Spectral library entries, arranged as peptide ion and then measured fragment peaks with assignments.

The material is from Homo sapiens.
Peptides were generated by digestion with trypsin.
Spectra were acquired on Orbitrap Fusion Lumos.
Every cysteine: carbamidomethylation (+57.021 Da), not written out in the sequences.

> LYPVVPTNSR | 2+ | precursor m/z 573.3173
<pre>
- 110.07 3
- 111.02 1
- 113.28 1
- 113.96 1
- 120.08 2
- 129.10 8
- 130.09 2
- 136.08 34 [imm(Y)]
- 147.11 5
- 159.08 2
- 169.13 61 [internal-PV-CO]
- 171.15 2
- 173.13 2
- 175.12 6 [y1]
- 178.22 4
- 182.66 2
- 197.13 99 [internal-PV]
- 201.12 7
- 215.14 4
- 229.12 7
- 249.16 47 [a2]
- 270.14 2
- 277.15 11 [b2]
- 287.65 7 [y5++]
- 296.20 45 [internal-PVV]
- 311.17 2
- 337.19 4 [y6++]
- 348.19 4
- 360.19 3 [internal-YPV]
- 374.20 3 [b3]
- 409.28 3
- 415.22 2
- 435.24 42 [y8++]
- 477.24 4 [y4]
- 490.26 3
- 516.78 3 [y9++]
- 556.29 3 [y5-H2O]
- 557.27 6 [y5-NH3]
- 619.30 8
- 673.36 90 [y6]
- 687.79 2
- 732.39 4
- 772.43 28 [y7]
- 787.45 3
- 819.42 13
- 852.46 4 [y8-NH3]
- 869.48 100 [y8]
- 918.48 5
- 932.48 2
- 1033.52 7
</pre>
Probability: 99%

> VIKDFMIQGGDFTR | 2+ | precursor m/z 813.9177
<pre>
- 175.12 15 [y1]
- 178.22 3
- 185.16 43 [a2]
- 199.11 3
- 199.18 3
- 209.09 3
- 213.16 8 [b2]
- 226.12 13
- 227.18 5
- 235.11 3 [internal-DF-CO]
- 242.19 10 [internal-IK]
- 244.13 17 [internal-KD]
- 259.14 3 [y2-NH3]
- 263.10 6 [internal-DF]
- 272.12 3
- 274.19 9
- 276.17 5 [y2]
- 279.12 3 [internal-FM]
- 357.21 7 [internal-IKD]
- 373.19 3 [internal-MIQ]
- 375.17 3
- 385.21 5
- 391.20 9 [internal-KDF]
- 394.14 10 [internal-DFM]
- 419.19 4
- 423.24 35 [y3]
- 438.27 5 [b4-H2O]
- 446.24 5
- 456.28 24 [b4]
- 507.23 4 [internal-DFMI]
- 522.24 11 [internal-KDFM]
- 532.28 4
- 538.26 4 [y4]
- 575.36 4 [a5]
- 595.28 8 [y5]
- 603.35 8 [b5]
- 607.33 5
- 635.32 12
- 652.31 51 [y6]
- 658.39 3
- 699.33 5 [y12-NH3++]
- 707.84 43 [y12++]
- 734.39 8 [b6]
- 746.35 3
- 762.35 8 [y7-H2O]
- 763.34 23
- 764.36 10
- 764.89 5
- 765.38 4
- 773.38 3
- 780.36 68 [y7]
- 805.41 3 [precursor-NH3++]
- 847.47 4 [b7]
- 876.43 3
- 893.45 74 [y8]
- 1007.46 3 [y9-NH3]
- 1024.49 66 [y9]
- 1087.52 3
- 1171.55 67 [y10]
- 1264.60 4
- 1269.56 6 [y11-NH3]
- 1286.58 100 [y11]
- 1397.65 4 [y12-NH3]
- 1414.68 38 [y12]
</pre>
Probability: 99%

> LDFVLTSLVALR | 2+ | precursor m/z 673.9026
<pre>
- 120.08 66 [imm(F)]
- 133.08 12
- 136.08 17
- 147.43 10
- 153.18 10
- 159.09 17
- 175.12 19 [y1]
- 178.19 34
- 183.15 17
- 187.22 11
- 201.12 20 [a2]
- 203.69 11
- 219.15 22
- 227.10 11
- 229.12 27 [b2]
- 266.71 12
- 270.30 11
- 376.19 36 [b3]
- 458.31 18 [y4]
- 475.25 16 [b4]
- 658.42 31
- 759.47 89 [y7]
- 872.55 100 [y8]
- 971.62 30 [y9]
- 1034.48 17
- 1148.52 14
</pre>
Probability: 99%

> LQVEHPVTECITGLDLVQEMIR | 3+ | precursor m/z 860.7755
<pre>
- 175.12 17 [y1]
- 178.19 11
- 201.12 5 [internal-VT]
- 215.14 5 [internal-IT]
- 225.12 7 [b2-NH3]
- 229.12 7 [internal-VE]
- 242.15 25 [b2]
- 246.13 5
- 286.14 8 [internal-GLD]
- 288.20 12 [y2]
- 341.22 7 [b3]
- 357.16 6
- 375.17 4 [internal-CIT]
- 387.19 22 [internal-TGLD]
- 391.13 6 [internal-TEC]
- 419.24 18 [y3]
- 470.26 4 [b4]
- 500.27 5
- 525.78 5
- 548.29 23 [y4]
- 551.78 11
- 579.32 8 [a5]
- 583.29 9
- 587.25 7 [internal-PVTEC]
- 597.29 17 [b10++]
- 607.32 22 [b5]
- 659.32 9 [y5-NH3]
- 676.34 66 [y5]
- 695.34 7 [b12-H2O++]
- 704.35 10 [b12++]
- 732.87 5 [b13++]
- 775.41 78 [y6]
- 792.40 6
- 803.44 18 [b7]
- 846.92 7 [b15++]
- 886.47 8 [b8-H2O]
- 888.50 52 [y7]
- 890.51 6
- 904.49 8 [b8]
- 952.41 6
- 985.52 6 [y8-H2O]
- 1003.52 100 [y8]
- 1015.51 8 [b9-H2O]
- 1033.53 31 [b9]
- 1037.49 5
- 1102.55 24
- 1116.61 24 [y9]
- 1156.61 6 [y10-NH3]
- 1165.58 8 [a10]
- 1166.56 7
- 1173.62 72 [y10]
- 1193.56 49 [b10]
- 1195.58 6
- 1257.66 6 [y11-NH3]
- 1274.67 76 [y11]
- 1278.64 7
- 1306.64 22 [b11]
- 1308.64 6
- 1387.76 5 [y12]
- 1389.69 7 [b12-H2O]
- 1451.65 7
- 1464.72 11 [b13]
- 1692.84 6 [b15]
- 1950.30 5
</pre>
Probability: 99%